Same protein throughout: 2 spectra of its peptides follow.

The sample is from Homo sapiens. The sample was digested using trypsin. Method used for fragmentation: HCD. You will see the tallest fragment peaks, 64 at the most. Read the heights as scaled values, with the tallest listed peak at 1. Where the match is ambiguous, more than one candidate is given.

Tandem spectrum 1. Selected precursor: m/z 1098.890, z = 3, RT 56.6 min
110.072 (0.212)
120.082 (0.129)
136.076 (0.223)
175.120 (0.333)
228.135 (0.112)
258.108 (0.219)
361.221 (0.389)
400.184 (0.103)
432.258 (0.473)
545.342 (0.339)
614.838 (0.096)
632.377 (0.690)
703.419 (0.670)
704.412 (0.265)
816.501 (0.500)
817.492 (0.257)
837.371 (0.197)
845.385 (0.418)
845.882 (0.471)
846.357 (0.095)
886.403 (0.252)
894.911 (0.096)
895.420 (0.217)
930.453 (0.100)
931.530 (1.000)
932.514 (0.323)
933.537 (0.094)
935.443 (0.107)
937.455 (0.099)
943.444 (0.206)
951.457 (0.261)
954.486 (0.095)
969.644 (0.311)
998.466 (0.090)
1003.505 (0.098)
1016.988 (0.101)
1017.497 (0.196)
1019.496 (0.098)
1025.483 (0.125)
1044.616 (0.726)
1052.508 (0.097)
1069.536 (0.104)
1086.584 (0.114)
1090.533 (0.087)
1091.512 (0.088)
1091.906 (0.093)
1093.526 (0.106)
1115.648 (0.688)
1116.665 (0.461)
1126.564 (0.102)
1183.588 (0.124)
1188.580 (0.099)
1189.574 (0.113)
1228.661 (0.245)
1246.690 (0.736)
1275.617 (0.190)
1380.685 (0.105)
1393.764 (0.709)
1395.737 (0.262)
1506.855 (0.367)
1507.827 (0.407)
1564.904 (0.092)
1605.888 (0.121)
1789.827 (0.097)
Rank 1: GEAAAFDLRQESGNNEVIFMALDLASLASVR - very high
Explained peaks:
110.072 (0.212) "unknown"
120.082 (0.129) "immonium F"
136.076 (0.223) "unknown"
175.120 (0.333) "y1"
228.135 (0.112) "unknown"
258.108 (0.219) "b3"
361.221 (0.389) "y3"
400.184 (0.103) "b5"
432.258 (0.473) "y4"
545.342 (0.339) "y5"
614.838 (0.096) "y12-H2O++"
632.377 (0.690) "y6"
703.419 (0.670) "y7"
704.412 (0.265) "unknown"
816.501 (0.500) "y8"
817.492 (0.257) "unknown"
837.371 (0.197) "unknown"
845.385 (0.418) "b16++"
845.882 (0.471) "b16++ iso1"
846.357 (0.095) "unknown"
886.403 (0.252) "b17-NH3++"
894.911 (0.096) "b17++"
895.420 (0.217) "unknown"
930.453 (0.100) "unknown"
931.530 (1.000) "y9"
932.514 (0.323) "unknown"
933.537 (0.094) "unknown"
935.443 (0.107) "unknown"
937.455 (0.099) "unknown"
943.444 (0.206) "unknown"
951.457 (0.261) "b18++"
954.486 (0.095) "unknown"
969.644 (0.311) "unknown"
998.466 (0.090) "unknown"
1003.505 (0.098) "unknown"
1016.988 (0.101) "unknown"
1017.497 (0.196) "unknown"
1019.496 (0.098) "unknown"
1025.483 (0.125) "unknown"
1044.616 (0.726) "y10"
1052.508 (0.097) "unknown"
1069.536 (0.104) "unknown"
1086.584 (0.114) "unknown"
1090.533 (0.087) "b20++"
1091.512 (0.088) "unknown"
1091.906 (0.093) "unknown"
1093.526 (0.106) "unknown"
1115.648 (0.688) "y11"
1116.665 (0.461) "unknown"
1126.564 (0.102) "unknown"
1183.588 (0.124) "unknown"
1188.580 (0.099) "b11"
1189.574 (0.113) "b11 iso1"
1228.661 (0.245) "y12-H2O"
1246.690 (0.736) "y12"
1275.617 (0.190) "b12"
1380.685 (0.105) "unknown"
1393.764 (0.709) "y13"
1395.737 (0.262) "unknown"
1506.855 (0.367) "y14"
1507.827 (0.407) "unknown"
1564.904 (0.092) "unknown"
1605.888 (0.121) "y15"
1789.827 (0.097) "unknown"

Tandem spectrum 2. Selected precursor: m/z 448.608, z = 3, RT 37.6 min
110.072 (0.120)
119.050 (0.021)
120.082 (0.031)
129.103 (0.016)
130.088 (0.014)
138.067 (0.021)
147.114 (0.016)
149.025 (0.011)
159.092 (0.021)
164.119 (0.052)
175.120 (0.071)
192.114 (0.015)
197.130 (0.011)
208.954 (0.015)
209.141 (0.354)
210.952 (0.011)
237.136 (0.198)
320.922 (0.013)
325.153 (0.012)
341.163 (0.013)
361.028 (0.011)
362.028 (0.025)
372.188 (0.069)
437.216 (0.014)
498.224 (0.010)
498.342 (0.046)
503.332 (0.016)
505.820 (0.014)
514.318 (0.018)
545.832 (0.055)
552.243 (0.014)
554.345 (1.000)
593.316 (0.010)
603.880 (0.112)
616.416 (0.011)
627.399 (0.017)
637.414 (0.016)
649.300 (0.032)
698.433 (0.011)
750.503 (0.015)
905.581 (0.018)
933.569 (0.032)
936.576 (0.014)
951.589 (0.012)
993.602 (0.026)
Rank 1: HVPGWLRPLLR - very high
Explained peaks:
110.072 (0.120) "immonium H"
119.050 (0.021) "unknown"
120.082 (0.031) "unknown"
129.103 (0.016) "unknown"
130.088 (0.014) "unknown"
138.067 (0.021) "unknown"
147.114 (0.016) "unknown"
149.025 (0.011) "unknown"
159.092 (0.021) "immonium W"
164.119 (0.052) "unknown"
175.120 (0.071) "y1"
192.114 (0.015) "unknown"
197.130 (0.011) "int(VP)"
208.954 (0.015) "unknown"
209.141 (0.354) "a2"
210.952 (0.011) "unknown"
237.136 (0.198) "b2"
320.922 (0.013) "unknown"
325.153 (0.012) "unknown"
341.163 (0.013) "int(PGW)"
361.028 (0.011) "unknown"
362.028 (0.025) "unknown"
372.188 (0.069) "unknown"
437.216 (0.014) "unknown"
498.224 (0.010) "unknown"
498.342 (0.046) "y4"
503.332 (0.016) "unknown"
505.820 (0.014) "y8++"
514.318 (0.018) "unknown"
545.832 (0.055) "y9-NH3++"
552.243 (0.014) "unknown"
554.345 (1.000) "y9++"
593.316 (0.010) "unknown"
603.880 (0.112) "y10++"
616.416 (0.011) "unknown"
627.399 (0.017) "unknown"
637.414 (0.016) "y5-NH3"
649.300 (0.032) "unknown"
698.433 (0.011) "unknown"
750.503 (0.015) "y6-NH3"
905.581 (0.018) "unknown"
933.569 (0.032) "unknown"
936.576 (0.014) "y7-NH3"
951.589 (0.012) "unknown"
993.602 (0.026) "y8-NH3"

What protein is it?
Dehydrogenase/reductase SDR family member 13 (DHRS13, Q6UX07).

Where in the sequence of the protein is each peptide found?
GEAAAFDLRQESGNNEVIFMALDLASLASVR (73-103), HVPGWLRPLLR (238-248).

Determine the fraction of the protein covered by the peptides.
42 of the 377 residues, or 11%.